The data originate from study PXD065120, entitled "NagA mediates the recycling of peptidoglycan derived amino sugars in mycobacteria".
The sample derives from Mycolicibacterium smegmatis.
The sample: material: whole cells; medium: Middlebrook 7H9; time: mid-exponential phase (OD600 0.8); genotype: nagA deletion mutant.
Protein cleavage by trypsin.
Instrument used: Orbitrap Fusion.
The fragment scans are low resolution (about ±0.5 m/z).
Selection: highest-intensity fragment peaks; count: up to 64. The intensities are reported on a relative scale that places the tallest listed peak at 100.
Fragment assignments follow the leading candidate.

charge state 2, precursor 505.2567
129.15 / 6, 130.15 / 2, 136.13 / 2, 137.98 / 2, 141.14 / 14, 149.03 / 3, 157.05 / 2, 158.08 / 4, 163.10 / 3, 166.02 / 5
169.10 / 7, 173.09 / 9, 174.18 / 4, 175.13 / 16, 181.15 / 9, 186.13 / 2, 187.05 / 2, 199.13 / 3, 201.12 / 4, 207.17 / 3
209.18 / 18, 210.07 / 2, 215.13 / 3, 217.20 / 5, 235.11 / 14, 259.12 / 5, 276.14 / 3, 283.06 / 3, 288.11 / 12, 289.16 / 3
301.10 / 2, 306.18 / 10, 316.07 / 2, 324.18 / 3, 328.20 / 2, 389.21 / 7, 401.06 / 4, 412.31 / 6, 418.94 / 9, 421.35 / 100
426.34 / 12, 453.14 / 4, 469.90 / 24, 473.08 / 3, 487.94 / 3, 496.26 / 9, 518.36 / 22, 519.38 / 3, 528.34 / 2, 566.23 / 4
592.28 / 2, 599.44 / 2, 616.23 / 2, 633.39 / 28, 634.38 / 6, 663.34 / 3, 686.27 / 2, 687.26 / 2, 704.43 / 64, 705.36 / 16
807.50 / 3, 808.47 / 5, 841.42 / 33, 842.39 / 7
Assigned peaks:
mz,ion
141.14,a2
158.08,y1-NH3
169.10,b2
175.13,y1
259.12,y2-NH3
276.14,y2
288.11,b3-H2O
306.18,b3
389.21,y3
421.35,y7^2+
469.90,y8^2+
496.26,precursor-H2O^2+
518.36,y4
519.38,y4 13C
633.39,y5
634.38,y5 13C
704.43,y6
705.36,y6 13C
841.42,y7
842.39,y7 13C
Peptide call: APHADEITR
How sure: almost certain
Precursor error: -0.0 ppm; Cleavages seen: 8 of 8; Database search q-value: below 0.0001; Protein match: Phosphoglucomutase/phosphomannomutase (MSMEG_1695, A0QT33); Organism: Mycolicibacterium smegmatis; Observed mass: 1008.499 Da; Order taken from the database: none